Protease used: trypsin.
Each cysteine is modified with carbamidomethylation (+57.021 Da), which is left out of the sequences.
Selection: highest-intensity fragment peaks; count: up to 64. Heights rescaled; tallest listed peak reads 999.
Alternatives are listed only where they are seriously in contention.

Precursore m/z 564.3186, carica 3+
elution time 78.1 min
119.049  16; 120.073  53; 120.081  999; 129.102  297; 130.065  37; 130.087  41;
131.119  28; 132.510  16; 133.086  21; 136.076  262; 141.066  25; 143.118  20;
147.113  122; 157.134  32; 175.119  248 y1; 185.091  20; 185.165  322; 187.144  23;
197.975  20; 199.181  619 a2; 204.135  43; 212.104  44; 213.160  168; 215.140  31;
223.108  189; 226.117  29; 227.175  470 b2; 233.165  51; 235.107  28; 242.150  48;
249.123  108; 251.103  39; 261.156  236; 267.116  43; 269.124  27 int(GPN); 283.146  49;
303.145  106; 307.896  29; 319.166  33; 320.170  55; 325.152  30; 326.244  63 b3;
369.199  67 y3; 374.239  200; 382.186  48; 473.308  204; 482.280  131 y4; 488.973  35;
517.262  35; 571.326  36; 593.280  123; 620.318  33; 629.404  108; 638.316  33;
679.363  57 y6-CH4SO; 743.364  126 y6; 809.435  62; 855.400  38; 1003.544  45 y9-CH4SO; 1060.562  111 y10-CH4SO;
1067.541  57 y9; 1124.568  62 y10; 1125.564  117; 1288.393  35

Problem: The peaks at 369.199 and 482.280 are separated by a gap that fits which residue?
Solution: A difference of 113.081 is observed; it matches leucine or isoleucine (L/I), residue mass 113.084.

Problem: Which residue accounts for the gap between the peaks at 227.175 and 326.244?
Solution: Delta = 99.069; match: valine (V) (residue mass 99.068).

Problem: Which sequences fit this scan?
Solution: ILVIQGPNLNM(ox)LGHR
Confidence: 99%

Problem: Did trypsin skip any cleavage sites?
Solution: No missed cleavages.

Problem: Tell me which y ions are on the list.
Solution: y1, y3, y4, y6, y9 and y10.

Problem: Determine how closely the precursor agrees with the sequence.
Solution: Error in ppm: -0.5 (calculated m/z 564.3189).

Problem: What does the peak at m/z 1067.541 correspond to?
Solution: What appears at m/z 1067.541 is y9, namely the last 9 residues (PNLNMLGHR), charge 1+.